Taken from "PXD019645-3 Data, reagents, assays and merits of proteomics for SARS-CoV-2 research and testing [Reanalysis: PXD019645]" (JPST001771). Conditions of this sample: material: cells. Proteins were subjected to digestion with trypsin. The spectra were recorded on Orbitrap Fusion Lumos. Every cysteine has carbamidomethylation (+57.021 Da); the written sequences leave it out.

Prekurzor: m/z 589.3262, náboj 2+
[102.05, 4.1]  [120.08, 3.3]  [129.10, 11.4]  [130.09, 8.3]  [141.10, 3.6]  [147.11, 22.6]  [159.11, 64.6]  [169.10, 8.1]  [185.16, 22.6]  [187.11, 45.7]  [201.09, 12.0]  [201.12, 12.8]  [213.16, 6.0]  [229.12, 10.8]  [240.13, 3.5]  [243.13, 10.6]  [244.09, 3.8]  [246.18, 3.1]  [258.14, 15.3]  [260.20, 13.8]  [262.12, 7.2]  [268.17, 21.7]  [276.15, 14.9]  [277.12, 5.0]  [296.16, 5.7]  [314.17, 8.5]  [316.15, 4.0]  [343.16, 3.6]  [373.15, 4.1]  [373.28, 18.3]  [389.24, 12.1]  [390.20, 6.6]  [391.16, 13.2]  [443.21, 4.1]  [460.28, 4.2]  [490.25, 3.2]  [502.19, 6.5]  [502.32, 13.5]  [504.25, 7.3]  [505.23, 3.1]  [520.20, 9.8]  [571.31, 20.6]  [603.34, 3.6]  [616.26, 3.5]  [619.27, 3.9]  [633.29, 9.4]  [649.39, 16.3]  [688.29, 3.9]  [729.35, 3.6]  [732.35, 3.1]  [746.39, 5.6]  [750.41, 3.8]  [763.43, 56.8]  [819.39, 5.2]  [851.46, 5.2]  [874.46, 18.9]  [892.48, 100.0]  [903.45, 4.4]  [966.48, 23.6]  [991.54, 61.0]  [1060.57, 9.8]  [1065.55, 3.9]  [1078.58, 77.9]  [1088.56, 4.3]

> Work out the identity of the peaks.
147.11: y1 +K
260.20: y2 +L
373.28: y3 +L
502.32: y4 +E
649.39: y5 +F
763.43: y6 +N
892.48: y7 +E
991.54: y8 +V
1078.58: y9 +S
187.11: b2 +VS
129.10: y1-H2O
130.09: y1-NH3
874.46: y7-H2O
1060.57: y9-H2O
169.10: b2-H2O
268.17: b3-H2O
159.11: a2
201.12: internal VE-CO
229.12: internal VE
243.13: internal EL
244.09: internal EN
262.12: internal NF
277.12: internal FE
316.15: internal SVE
343.16: internal VEN
390.20: internal FEL
391.16: internal ENF
504.25: internal NFEL
520.20: internal ENFE
102.05: immonium E
120.08: immonium F

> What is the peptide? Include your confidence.
1. VSVENFELLK | near certain, 99%

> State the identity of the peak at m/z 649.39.
At m/z 649.39 the ion is y5, which denotes the last 5 residues (FELLK), charge 1+.